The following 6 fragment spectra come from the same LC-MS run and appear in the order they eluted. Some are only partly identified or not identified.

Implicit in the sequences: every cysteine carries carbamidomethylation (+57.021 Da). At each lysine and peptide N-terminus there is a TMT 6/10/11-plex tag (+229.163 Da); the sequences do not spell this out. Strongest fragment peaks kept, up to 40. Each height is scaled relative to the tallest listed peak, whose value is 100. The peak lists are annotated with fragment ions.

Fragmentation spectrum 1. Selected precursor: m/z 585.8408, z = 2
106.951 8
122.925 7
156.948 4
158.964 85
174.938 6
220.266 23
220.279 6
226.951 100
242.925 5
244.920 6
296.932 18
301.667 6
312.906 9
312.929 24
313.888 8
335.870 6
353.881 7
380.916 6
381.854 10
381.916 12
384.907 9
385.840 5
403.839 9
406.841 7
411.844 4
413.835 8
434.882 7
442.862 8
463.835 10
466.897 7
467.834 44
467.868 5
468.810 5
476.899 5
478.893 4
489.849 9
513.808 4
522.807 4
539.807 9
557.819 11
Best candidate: none found
Observed mass: 1169.667 Da

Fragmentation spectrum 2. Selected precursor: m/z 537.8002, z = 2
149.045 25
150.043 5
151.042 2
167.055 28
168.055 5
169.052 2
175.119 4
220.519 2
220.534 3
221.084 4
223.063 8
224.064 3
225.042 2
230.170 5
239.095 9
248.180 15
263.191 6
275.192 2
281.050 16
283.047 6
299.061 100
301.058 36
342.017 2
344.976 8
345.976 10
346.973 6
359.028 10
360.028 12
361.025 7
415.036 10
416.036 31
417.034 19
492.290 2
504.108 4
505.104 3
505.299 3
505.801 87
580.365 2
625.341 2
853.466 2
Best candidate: not identified
Observed mass: 1073.586 Da

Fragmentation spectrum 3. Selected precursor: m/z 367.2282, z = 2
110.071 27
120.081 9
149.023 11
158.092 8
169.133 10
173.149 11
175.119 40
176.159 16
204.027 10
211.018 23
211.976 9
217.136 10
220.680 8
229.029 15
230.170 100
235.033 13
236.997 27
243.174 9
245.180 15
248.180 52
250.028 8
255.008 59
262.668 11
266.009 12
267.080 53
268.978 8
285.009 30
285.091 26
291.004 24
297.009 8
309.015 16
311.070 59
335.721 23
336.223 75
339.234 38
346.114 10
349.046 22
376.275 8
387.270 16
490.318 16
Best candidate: no reliable match
Observed mass: 732.442 Da

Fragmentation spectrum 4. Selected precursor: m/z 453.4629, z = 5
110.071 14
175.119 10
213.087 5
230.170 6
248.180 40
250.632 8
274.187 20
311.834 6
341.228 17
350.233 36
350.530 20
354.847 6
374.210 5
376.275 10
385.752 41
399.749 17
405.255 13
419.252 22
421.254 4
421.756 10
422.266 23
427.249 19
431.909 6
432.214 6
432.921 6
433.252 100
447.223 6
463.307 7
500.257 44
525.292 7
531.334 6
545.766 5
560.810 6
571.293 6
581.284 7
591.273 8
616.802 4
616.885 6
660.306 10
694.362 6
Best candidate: no confident match
Observed mass: 2262.278 Da

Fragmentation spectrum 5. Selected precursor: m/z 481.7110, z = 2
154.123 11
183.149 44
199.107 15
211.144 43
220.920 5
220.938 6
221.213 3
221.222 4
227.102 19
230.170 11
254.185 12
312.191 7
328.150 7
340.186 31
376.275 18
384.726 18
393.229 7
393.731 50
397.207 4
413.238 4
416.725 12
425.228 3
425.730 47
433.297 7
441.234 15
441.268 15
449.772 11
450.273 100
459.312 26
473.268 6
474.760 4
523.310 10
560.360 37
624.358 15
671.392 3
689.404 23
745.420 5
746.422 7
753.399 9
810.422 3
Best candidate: unassigned
Observed mass: 961.407 Da

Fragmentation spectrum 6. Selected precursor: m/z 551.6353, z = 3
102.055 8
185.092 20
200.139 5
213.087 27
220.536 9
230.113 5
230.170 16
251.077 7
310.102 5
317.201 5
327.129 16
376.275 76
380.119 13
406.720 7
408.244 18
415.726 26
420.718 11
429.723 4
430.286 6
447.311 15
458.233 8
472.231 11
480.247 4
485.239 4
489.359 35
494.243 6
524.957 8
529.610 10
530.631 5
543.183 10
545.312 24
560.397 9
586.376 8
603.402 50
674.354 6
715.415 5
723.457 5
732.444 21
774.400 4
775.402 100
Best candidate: none found
Observed mass: 1651.884 Da

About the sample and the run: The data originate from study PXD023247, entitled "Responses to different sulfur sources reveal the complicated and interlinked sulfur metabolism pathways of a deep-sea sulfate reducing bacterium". The origin of the sample is Oceanidesulfovibrio marinus. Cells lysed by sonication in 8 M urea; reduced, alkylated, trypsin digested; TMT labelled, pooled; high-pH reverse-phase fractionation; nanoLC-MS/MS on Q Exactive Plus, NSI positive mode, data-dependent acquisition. The sample: run type: fraction series; strain: CS1; material: cells. The proteins were cleaved with trypsin. MS/MS on Q Exactive Plus, fragmentation by HCD.